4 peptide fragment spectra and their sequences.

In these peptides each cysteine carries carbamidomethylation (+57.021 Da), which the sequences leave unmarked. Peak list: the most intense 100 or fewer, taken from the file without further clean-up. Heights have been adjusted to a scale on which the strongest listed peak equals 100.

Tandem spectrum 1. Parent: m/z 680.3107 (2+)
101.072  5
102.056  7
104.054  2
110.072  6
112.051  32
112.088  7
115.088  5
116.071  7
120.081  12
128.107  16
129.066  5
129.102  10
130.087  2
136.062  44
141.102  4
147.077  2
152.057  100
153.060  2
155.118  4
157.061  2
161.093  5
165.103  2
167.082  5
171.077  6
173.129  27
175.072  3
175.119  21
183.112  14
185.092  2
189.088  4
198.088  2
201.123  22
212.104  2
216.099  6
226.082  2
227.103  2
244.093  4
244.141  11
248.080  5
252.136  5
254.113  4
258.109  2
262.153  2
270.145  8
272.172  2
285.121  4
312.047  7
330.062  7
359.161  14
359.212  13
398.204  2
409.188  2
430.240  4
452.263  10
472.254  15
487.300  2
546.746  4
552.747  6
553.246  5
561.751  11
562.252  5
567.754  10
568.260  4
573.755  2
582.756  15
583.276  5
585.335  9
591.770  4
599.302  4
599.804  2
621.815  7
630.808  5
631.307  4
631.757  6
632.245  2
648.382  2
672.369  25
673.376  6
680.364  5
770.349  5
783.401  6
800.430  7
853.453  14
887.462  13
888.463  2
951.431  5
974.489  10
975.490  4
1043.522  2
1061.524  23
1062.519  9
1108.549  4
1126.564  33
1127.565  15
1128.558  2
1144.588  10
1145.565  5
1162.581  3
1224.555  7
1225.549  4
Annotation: y1 +R at 175.119, y6 at 770.349, b2 +VT at 201.123, y2-H3PO4 at 244.141, y3-H3PO4 at 359.161, y4-H3PO4 at 472.254, y5-H3PO4 at 585.335, y6-H3PO4 at 672.369, y7-H3PO4 at 800.430, y8-H3PO4 at 887.462, y9-H3PO4 at 974.489, y10-H3PO4 at 1061.524, y11-H3PO4 at 1162.581, b2-H2O at 183.112, b3-H2O at 270.145, a2 at 173.129, Imm-Q at 101.072, Imm-R-NH3 at 112.088, y6-H3PO4 13C at 673.376, y8-H3PO4 13C at 888.463, y9-H3PO4 13C at 975.490, y10-H3PO4 13C at 1062.519
ID: VTSSSQSLIDS[Phospho]R
Conf.: 0.99
Mods: phosphorylation on S11 | Error: -0.8 ppm | Bond coverage: 3 of 11

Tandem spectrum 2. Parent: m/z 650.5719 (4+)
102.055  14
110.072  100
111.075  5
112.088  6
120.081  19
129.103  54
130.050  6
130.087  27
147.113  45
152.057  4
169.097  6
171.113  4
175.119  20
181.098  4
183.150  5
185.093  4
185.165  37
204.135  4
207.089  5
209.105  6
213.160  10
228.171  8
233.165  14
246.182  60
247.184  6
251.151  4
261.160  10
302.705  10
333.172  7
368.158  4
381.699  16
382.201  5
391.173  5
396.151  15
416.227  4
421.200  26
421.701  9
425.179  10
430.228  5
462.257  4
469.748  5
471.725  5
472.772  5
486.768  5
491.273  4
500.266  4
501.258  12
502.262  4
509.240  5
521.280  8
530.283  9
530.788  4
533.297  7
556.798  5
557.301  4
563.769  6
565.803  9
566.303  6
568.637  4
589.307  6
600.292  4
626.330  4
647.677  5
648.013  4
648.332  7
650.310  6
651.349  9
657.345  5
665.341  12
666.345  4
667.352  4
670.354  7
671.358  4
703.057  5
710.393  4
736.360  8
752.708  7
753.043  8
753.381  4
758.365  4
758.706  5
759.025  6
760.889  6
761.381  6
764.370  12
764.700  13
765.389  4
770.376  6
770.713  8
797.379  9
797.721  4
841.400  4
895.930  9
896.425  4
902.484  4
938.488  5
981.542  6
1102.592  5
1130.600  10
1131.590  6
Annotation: y1 +K at 147.113, y2 +V at 246.182, y4 +TD at 462.257, y5 +A at 533.297, y6 +H at 670.354, y9 +PTL at 981.542, y9++ at 491.273, b1 +[Acetyl]-S at 130.050, b3 +EH at 396.151, b4 +L at 509.240, b5 +R at 665.341, b5++ at 333.172, b6++ +P at 381.699, b7++ +P at 430.228, b8++ +I at 486.768, b9++ +S at 530.283, b10 +A at 1130.600, b10++ at 565.803, y1-H2O at 129.103, y1-NH3 at 130.087, y2-H2O at 228.171, y15-H3PO4++ at 765.389, b9-H2O++ at 521.280, b10-H2O++ at 556.798, b14-H3PO4++ at 760.889, a1 at 102.055, a3 at 368.158, internal AP at 169.097, internal PS at 185.093, internal HA at 209.105, internal HL at 251.151, internal HATD at 425.179, Imm-H at 110.072, Imm-R-NH3 at 112.088, Imm-H 13C at 111.075, y2 13C at 247.184, b6++ 13C at 382.201, b9++ 13C at 530.788, b10-H2O++ 13C at 557.301, b10++ 13C at 566.303, b5 13C at 666.345, y6 13C at 671.358
ID: [Acetyl]-SEHLRPPISAPSHS[Phospho]PTLHATDVK
Conf.: 0.85
Next best: [Acetyl]-SEHLRPPISAPS[Phospho]HSPTLHATDVK (0.10)
The fragments leave the site open.
Mods: acetylation on the N-terminus and phosphorylation on S14 | Error: -0.3 ppm | Bond coverage: 15 of 22

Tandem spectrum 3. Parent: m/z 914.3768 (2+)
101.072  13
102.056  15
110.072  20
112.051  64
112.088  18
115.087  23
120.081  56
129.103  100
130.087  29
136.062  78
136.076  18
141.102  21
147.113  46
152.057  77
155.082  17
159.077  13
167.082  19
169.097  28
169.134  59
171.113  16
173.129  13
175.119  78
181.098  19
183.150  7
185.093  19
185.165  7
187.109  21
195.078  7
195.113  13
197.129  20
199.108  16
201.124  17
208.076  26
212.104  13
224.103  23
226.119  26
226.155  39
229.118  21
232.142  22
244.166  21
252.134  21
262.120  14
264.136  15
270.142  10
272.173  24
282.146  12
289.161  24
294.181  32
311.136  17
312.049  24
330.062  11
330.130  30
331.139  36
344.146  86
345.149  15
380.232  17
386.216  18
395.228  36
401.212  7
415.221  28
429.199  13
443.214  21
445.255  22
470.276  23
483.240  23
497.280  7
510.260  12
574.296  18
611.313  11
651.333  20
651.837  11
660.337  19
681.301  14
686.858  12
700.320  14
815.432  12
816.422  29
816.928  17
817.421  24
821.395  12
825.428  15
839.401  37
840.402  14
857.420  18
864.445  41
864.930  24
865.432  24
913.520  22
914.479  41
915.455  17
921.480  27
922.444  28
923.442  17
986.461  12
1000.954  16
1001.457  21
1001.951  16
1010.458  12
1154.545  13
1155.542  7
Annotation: y1 +K at 147.113, y2 +F at 294.181, y3 +T at 395.228, y4 +D at 510.260, y5 +T at 611.313, y7 +PM at 839.401, y12++ at 700.320, b2 +FN at 262.120, y1-H2O at 129.103, y1-NH3 at 130.087, y7-H2O at 821.395, y8-H3PO4 at 922.444, y10-H3PO4++ at 574.296, y12-H3PO4++ at 651.333, b3-H3PO4 at 331.139, Imm-F at 120.081, y12-H3PO4++ 13C at 651.837, y7 13C at 840.402, y8-H3PO4 13C at 923.442
ID: FNS[Phospho]PGPKT[Phospho]PMTDTFK
Conf.: 0.99
Mods: phosphorylation on S3 and phosphorylation on T8 | Error: +2.1 ppm | Bond coverage: 8 of 14

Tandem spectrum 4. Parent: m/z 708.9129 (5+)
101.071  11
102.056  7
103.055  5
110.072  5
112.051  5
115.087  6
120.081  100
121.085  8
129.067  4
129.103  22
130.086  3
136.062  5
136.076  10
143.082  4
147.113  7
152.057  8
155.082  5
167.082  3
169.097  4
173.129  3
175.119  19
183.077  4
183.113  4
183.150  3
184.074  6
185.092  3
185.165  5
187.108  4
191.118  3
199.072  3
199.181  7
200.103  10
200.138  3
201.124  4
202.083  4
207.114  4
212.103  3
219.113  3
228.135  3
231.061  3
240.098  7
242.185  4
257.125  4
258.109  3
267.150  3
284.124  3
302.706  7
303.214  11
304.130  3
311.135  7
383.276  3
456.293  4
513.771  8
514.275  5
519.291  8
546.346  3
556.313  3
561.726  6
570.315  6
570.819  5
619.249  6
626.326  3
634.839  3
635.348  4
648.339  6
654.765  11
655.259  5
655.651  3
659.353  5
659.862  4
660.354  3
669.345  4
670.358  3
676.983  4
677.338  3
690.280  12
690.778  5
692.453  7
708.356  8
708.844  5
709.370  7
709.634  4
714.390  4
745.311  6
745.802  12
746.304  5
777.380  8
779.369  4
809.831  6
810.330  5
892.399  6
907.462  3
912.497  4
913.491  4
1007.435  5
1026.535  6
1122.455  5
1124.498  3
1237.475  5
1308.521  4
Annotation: y1 +R at 175.119, y2 +K at 303.214, y4 +SE at 519.291, y5 +E at 648.339, y6 +E at 777.380, y7 +D at 892.399, y8 +D at 1007.435, y9 +D at 1122.455, y9++ at 561.726, y10 +D at 1237.475, y10++ at 619.249, y11 +A at 1308.521, y11++ at 654.765, y12++ +A at 690.280, b3 +LIR at 383.276, b4 +Y at 546.346, b9 at 1124.498, y13-H2O++ at 745.311, y13-NH3++ at 745.802, y14-NH3++ at 809.831, b8-H3PO4 at 912.497, b9-H3PO4 at 1026.535, b9-H3PO4++ at 513.771, b10-H3PO4++ at 570.315, b11-H3PO4++ at 634.839, a2 at 199.181, internal AA-CO at 115.087, internal AA at 143.082, internal FA-CO at 191.118, internal AQ at 200.103, internal NL-CO at 200.138, internal FA at 219.113, internal NL at 228.135, internal DD at 231.061, internal QQ at 257.125, internal AAD at 258.109, Imm-Q at 101.071, Imm-E at 102.056, Imm-F at 120.081, Imm-Y at 136.076, Imm-F 13C at 121.085, b9-H3PO4++ 13C at 514.275, b10-H3PO4++ 13C at 570.819, y12++ 13C at 690.778, y13-NH3++ 13C at 746.304, y14-NH3++ 13C at 810.330
ID: LIRYPS[Phospho]AENLESSFFAQQAADDDDEESEKR
Conf.: 0.99
Mods: phosphorylation on S6 | Error: -2.4 ppm | Bond coverage: 14 of 29

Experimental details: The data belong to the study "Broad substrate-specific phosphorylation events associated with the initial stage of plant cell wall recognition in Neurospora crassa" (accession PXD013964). Sample source (organism): Neurospora crassa. The proteins were cleaved with trypsin. The peptides were measured on Q Exactive.